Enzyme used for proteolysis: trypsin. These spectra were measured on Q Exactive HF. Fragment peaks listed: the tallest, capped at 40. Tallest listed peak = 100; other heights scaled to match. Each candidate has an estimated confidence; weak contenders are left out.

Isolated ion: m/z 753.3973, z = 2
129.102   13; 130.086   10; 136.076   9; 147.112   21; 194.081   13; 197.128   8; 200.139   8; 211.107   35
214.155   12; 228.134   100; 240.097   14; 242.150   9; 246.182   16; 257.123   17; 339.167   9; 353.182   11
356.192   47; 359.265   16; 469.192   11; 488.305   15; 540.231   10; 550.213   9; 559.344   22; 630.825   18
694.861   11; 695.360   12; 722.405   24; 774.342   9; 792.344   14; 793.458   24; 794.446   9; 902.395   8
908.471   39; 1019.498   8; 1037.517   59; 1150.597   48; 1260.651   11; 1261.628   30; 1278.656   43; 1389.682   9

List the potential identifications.
1) VQQLEDAYAELVK 0.99

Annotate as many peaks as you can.
b2	228.13
y9	1037.52
y10	1150.60
b3	356.19
y11	1278.66
y8	908.47
b2-NH3	211.11
y11-NH3	1261.63
y6	722.41
y5	559.34
y1	147.11
y11-H2O++	630.83
internal QQ	257.12
y2	246.18
y3	359.27
y4	488.31
y1-H2O	129.10
internal QL-CO	214.16
y12-H2O++ isotope	695.36
y12-H2O++	694.86
y11-H2O	1260.65
y1-NH3	130.09
y12-NH3	1389.68
b3-NH3	339.17
immonium Y	136.08
internal QL	242.15
a2	200.14
y9-H2O	1019.50

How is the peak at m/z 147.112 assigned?
That peak, m/z 147.112, is y1: the last residue (K), charge 1+.

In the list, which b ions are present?
b2 and b3.

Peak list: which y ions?
y1, y2, y3, y4, y5, y6, y8, y9, y10 and y11.